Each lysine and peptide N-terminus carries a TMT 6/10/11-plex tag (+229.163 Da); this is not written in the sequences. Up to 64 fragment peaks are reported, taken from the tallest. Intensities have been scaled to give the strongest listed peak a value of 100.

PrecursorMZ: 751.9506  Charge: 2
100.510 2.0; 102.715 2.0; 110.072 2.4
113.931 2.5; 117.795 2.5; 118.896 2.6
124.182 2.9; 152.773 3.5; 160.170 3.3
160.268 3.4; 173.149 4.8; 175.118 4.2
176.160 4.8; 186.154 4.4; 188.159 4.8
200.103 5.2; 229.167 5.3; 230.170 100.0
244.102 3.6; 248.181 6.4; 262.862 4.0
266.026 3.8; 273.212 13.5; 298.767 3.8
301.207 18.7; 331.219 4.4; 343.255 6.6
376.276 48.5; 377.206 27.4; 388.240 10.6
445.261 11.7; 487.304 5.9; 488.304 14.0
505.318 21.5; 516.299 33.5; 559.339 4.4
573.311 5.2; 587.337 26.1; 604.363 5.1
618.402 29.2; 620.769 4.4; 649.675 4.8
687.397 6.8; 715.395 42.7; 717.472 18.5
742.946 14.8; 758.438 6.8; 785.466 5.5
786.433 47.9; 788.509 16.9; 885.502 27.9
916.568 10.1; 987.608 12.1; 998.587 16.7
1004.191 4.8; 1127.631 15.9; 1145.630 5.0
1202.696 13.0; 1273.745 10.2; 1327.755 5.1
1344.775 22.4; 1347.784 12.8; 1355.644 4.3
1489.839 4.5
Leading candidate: ASGAAQAVLEK
Conf.: secure, 99%
Modified residues: only the fixed ones; Chemical formula: C60[13C]8H117N15[15N]2O20; Calculated mass: 1501.8870 Da; Intensity explained: 74%; From protein: Very long-chain specific acyl-CoA dehydrogenase, mitochondrial (ACADVL, A0A8C0QBB6); Organism: Canis lupus; Measured neutral mass: 1501.887 Da; Cleavage: one end was not made by the enzyme; Stretches of unproven order: none
Fragment assignments:
  200.103 int. AQ
  230.170 whole tag
  273.212 a1
  301.207 b1
  376.276 y1
  388.240 b2
  445.261 b3
  487.304 y2-H2O
  488.304 a4
  505.318 y2
  516.299 b4
  559.339 a5
  587.337 b5
  618.402 y3
  687.397 a6
  715.395 b6
  717.472 y4
  742.946 parent-H2O^2
  758.438 a7
  786.433 b7
  788.509 y5
  885.502 b8
  916.568 y6
  987.608 y7
  998.587 b9
  1127.631 b10
  1202.696 y10

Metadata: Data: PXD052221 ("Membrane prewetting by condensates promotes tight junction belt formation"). Sample organism: Canis lupus familiaris. Experimental condition: strain: MDCK-II. Proteins were proteolysed with trypsin. Acquisition was done on Orbitrap Fusion Lumos.